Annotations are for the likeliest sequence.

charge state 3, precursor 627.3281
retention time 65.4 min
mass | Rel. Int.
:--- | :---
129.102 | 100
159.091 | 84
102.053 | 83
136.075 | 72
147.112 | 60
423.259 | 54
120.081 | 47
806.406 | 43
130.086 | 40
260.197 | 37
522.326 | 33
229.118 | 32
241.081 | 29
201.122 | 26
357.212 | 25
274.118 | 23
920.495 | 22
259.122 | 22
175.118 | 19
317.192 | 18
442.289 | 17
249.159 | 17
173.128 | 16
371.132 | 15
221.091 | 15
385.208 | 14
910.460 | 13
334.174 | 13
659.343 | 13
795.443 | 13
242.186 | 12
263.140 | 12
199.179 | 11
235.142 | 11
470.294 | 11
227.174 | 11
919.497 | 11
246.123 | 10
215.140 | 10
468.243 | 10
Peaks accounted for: 102.053 (immonium E) | 129.102 (y1-18) | 130.086 (y1-17) | 136.075 (immonium Y) | 147.112 (y1) | 159.091 (immonium W) | 199.179 (int. LL-28) | 201.122 (int. DL-28) | 227.174 (int. LL) | 229.118 (int. DL) | 235.142 (int. VY-28) | 242.186 (b2) | 246.123 (int. SW-28) | 260.197 (y2) | 263.140 (int. VY) | 274.118 (int. SW) | 357.212 (b3) | 423.259 (y3) | 470.294 (b4) | 522.326 (y4) | 795.443 (y6) | 910.460 (y7)
Match: LKDLLEEEDSWVYLK (firm)
Molecular formula: C87H134N18O28 | Backbone bonds with an ion: 9 of 14 | Source protein: endopeptidase La (HMPREF9195_02006, A0AA87NL21) | Residues: 392-406 | Precursor neutral mass: 1878.962 Da | Order not fixed by the main ion series: L1-K2, L5-E8, S10-W11
Likely also present: YGILFNIDAAR/2 at m/z 626.84, with 175.118 (y1) | 221.091 (b2) | 317.192 (y3) | 334.174 (b3) | 659.343 (y6) | 919.497 (y8)

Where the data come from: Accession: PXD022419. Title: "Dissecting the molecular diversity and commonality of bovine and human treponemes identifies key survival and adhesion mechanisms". Sample conditions: material: cell pellet. The peptides come from proteins digested with trypsin. The mass spectrometer was Q Exactive.